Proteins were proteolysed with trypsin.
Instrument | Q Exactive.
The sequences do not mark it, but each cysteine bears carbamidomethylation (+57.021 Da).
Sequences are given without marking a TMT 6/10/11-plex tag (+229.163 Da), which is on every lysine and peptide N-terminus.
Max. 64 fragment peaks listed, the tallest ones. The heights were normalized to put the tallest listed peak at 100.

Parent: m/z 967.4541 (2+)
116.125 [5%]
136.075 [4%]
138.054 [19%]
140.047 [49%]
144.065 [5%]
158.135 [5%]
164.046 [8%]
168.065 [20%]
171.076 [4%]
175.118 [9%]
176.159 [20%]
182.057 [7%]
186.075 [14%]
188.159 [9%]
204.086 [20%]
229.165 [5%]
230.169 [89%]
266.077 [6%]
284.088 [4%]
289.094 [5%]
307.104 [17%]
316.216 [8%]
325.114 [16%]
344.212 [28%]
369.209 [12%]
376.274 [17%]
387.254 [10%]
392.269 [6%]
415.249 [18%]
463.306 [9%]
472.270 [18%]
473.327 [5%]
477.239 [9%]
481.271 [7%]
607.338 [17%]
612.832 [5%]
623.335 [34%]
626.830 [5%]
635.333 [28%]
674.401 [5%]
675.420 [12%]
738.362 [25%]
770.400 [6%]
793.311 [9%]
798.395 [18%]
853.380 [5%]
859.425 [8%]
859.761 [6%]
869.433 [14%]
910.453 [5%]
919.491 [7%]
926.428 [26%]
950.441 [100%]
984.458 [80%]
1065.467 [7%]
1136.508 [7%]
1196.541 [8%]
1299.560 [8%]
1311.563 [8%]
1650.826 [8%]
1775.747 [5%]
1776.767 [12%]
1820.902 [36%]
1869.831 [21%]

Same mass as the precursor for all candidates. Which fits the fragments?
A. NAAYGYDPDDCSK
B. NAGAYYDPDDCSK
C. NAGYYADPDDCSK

Answer: C
Matches (b and y ions) = 13 for A, 14 for B and 17 for C.

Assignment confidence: 99%
Assigned peaks:
imm. Y 136.075
cleaved tag 230.169
a1+ 316.216
b1+ 344.212
y1+ 376.274
a2+ 387.254
b2+ 415.249
y2+ 463.306
b3+ 472.270
a4+ 607.338
y3+ 623.335
b4+ 635.333
y4+ 738.362
a5+ 770.400
b5+ 798.395
b6+ 869.433
y6+ 950.441
b7+ 984.458
y7+ 1065.467
y8+ 1136.508
b9+ 1196.541
y9+ 1299.560
b10+ 1311.563